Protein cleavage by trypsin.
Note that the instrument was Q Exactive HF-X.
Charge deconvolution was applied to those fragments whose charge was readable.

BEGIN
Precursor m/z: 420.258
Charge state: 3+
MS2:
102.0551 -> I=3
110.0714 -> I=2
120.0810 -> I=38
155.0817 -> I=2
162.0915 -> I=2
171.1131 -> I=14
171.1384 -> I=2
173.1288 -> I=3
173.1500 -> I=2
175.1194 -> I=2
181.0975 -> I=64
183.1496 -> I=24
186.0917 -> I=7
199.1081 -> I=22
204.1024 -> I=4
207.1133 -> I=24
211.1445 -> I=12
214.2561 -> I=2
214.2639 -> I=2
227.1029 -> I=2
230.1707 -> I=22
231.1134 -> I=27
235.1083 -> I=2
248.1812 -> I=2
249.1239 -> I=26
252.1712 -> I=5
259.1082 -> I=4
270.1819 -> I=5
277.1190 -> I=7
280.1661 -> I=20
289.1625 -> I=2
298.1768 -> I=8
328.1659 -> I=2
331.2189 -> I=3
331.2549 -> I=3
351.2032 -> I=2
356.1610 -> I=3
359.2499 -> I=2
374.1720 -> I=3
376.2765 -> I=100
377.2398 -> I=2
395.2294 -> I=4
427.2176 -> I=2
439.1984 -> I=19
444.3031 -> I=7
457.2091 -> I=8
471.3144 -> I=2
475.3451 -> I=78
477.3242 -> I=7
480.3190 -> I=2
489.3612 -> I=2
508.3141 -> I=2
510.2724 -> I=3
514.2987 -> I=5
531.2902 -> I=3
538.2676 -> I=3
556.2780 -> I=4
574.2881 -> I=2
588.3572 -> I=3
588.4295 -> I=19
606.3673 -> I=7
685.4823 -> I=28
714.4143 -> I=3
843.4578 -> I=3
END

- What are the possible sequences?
  EFPTVPLVK[TMT6plex] [confident]

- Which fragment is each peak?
  376.2765 is y1 | 475.3451 is y2 | 588.4295 is y3 | 685.4823 is y4 | 277.1190 is b2 | 374.1720 is b3 | 574.2881 is b5 | 359.2499 is y1-NH3 | 259.1082 is b2-H2O | 356.1610 is b3-H2O | 457.2091 is b4-H2O | 556.2780 is b5-H2O | 102.0551 is a1 | 249.1239 is a2 | 171.1131 is internal PT-CO | 181.0975 is internal PT-H2O | 183.1496 is internal PL-CO | 199.1081 is internal PT | 211.1445 is internal PL | 280.1661 is internal PTV-H2O | 298.1768 is internal PTV | 395.2294 is internal PTVP | 508.3141 is internal PTVPL | 120.0810 is imm. F | 230.1707 is whole tag

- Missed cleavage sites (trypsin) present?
  Missed cleavages: none.

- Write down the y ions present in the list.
  y1, y2, y3 and y4.